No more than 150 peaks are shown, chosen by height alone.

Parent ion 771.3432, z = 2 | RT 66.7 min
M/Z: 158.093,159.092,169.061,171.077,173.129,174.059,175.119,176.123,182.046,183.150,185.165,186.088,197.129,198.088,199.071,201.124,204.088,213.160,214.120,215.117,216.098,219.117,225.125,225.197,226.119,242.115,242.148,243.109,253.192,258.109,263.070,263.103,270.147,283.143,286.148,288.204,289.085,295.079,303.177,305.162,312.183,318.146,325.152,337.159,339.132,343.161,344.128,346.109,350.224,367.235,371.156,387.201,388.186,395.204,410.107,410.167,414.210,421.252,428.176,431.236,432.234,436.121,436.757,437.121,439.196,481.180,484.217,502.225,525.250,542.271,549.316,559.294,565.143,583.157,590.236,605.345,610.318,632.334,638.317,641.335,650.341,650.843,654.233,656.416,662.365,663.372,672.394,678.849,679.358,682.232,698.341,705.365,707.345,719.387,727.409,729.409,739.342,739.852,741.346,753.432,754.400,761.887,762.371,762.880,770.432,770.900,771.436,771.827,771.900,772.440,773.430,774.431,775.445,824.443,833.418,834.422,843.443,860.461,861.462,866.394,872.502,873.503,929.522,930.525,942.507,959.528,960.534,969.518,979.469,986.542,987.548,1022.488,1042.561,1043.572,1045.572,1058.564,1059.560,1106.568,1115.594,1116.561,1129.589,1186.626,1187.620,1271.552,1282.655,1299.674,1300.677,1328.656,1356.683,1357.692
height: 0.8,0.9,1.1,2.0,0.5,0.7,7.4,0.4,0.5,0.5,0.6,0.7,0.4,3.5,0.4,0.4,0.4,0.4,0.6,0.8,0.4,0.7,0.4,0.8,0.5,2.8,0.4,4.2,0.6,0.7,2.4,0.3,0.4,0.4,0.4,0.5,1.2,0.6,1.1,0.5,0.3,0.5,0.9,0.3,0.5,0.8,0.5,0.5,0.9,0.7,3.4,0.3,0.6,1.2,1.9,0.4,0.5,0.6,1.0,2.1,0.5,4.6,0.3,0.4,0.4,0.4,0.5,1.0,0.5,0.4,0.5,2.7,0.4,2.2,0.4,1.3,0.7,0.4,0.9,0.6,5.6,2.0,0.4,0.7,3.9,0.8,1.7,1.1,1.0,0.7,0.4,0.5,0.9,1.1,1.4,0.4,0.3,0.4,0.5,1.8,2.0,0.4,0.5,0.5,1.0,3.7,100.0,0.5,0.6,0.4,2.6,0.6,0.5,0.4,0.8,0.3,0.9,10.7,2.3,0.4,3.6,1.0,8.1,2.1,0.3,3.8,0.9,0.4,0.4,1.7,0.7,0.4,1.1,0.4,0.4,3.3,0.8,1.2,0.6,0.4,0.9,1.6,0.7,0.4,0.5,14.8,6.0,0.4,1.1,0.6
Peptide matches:
1. (ac)-MDM(ox)M(ox)VSTLQQQR - 99%
Modifications: acetylation on the N-terminus, oxidation on M3 and oxidation on M4 | Molecular formula: C60H104N18O23S3 | Matched intensity: 18% | Protein's organism: Bombyx mori | Precursor neutral mass: 1540.672 Da | Residues whose order the peaks leave open: T7-L8
Fragment annotation: 175.119 y1, 303.177 y2, 431.236 y3, 559.294 y4, 773.430 y6, 860.461 y7, 959.528 y8, 1106.568 y9, 174.059 b1, 289.085 b2, 436.121 b3, 583.157 b4, 682.232 b5, 158.093 y1-NH3, 286.148 y2-NH3, 414.210 y3-NH3, 542.271 y4-NH3, 942.507 y8-NH3, 1042.561 y9-CH4SO, 565.143 b4-H2O, 654.233 a5, 739.342 parent-CH4SO²⁺, 410.107 internal-DM(ox)M(ox), 481.180 internal-M(ox)M(ox)VS, 176.123 y1 13C, 437.121 b3 13C, 774.431 y6 13C, 861.462 y7 13C, 960.534 y8 13C, 1043.572 y9-CH4SO 13C

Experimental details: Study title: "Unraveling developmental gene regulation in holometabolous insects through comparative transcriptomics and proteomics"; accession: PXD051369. The sample derives from Bombyx mori. Conditions of this sample: material: whole animal; time: pupa, day 3 post-pupation; stage: pupa. Cleaved with trypsin. For these measurements the instrument was Orbitrap Exploris 480 and fragmentation was done by HCD.